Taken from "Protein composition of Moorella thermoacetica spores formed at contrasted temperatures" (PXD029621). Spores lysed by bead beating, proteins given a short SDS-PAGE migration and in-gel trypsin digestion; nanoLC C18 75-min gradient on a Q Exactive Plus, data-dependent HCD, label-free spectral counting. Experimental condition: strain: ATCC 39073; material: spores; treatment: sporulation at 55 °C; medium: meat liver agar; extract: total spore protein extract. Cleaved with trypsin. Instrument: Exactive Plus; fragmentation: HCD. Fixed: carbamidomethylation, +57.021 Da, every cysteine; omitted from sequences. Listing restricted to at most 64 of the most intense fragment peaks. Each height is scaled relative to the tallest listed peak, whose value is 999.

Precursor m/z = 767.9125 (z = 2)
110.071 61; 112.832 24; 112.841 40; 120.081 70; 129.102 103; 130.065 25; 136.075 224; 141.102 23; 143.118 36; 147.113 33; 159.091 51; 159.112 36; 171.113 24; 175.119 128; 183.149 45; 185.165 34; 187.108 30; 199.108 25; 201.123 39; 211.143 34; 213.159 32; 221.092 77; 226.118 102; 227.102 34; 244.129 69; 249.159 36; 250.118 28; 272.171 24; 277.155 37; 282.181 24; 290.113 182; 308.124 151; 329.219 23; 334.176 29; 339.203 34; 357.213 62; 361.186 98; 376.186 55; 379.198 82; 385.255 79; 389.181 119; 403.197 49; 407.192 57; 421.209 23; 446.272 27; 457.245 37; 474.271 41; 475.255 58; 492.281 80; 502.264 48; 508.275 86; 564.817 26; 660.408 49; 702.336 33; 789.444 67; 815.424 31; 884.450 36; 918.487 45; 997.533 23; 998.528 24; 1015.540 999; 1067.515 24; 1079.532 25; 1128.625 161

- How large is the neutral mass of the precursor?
  The value is 1533.810 Da, the product of (m/z − 1.00728) and 2.

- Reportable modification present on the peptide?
  No reportable modification.

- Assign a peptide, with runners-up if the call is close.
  {"YGSVLPEETLASIR": "secure, 99%"}

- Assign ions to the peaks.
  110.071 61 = unknown; 112.832 24 = unknown; 112.841 40 = unknown; 120.081 70 = unknown; 129.102 103 = unknown; 130.065 25 = unknown; 136.075 224 = imm(Y); 141.102 23 = unknown; 143.118 36 = unknown; 147.113 33 = unknown; 159.091 51 = unknown; 159.112 36 = int. SV-CO; 171.113 24 = unknown; 175.119 128 = y_1; 183.149 45 = int. LP-CO; 185.165 34 = int. VL-CO; 187.108 30 = int. SV; 199.108 25 = int. PE-CO; 201.123 39 = int. SI; 211.143 34 = int. LP; 213.159 32 = int. VL; 221.092 77 = b_2; 226.118 102 = int. GSV-H2O; 227.102 34 = int. PE; 244.129 69 = int. GSV; 249.159 36 = unknown; 250.118 28 = unknown; 272.171 24 = unknown; 277.155 37 = unknown; 282.181 24 = unknown; 290.113 182 = b_3-H2O; 308.124 151 = b_3; 329.219 23 = unknown; 334.176 29 = unknown; 339.203 34 = unknown; 357.213 62 = int. GSVL; 361.186 98 = unknown; 376.186 55 = unknown; 379.198 82 = a_4; 385.255 79 = unknown; 389.181 119 = b_4-H2O; 403.197 49 = unknown; 407.192 57 = b_4; 421.209 23 = unknown; 446.272 27 = y_4; 457.245 37 = unknown; 474.271 41 = unknown; 475.255 58 = unknown; 492.281 80 = unknown; 502.264 48 = b_5-H2O; 508.275 86 = y_9(2+); 564.817 26 = y_10(2+); 660.408 49 = y_6; 702.336 33 = unknown; 789.444 67 = y_7; 815.424 31 = unknown; 884.450 36 = unknown; 918.487 45 = y_8; 997.533 23 = y_9-H2O; 998.528 24 = y_9-H2O 13C; 1015.540 999 = y_9; 1067.515 24 = unknown; 1079.532 25 = unknown; 1128.625 161 = y_10

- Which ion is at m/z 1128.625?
  The ion observed at m/z 1128.625 is y_10. It represents the last 10 residues (LPEETLASIR), charge 1+.

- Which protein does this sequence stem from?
  Isocitrate dehydrogenase (NADP) (Moth_0993, Q2RJT1), residues 48 to 61 (shared; other genes: 1).

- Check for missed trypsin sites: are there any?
  There are none.

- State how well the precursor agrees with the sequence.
  The calculated m/z comes out at 767.9092, for an error of +4.3 ppm.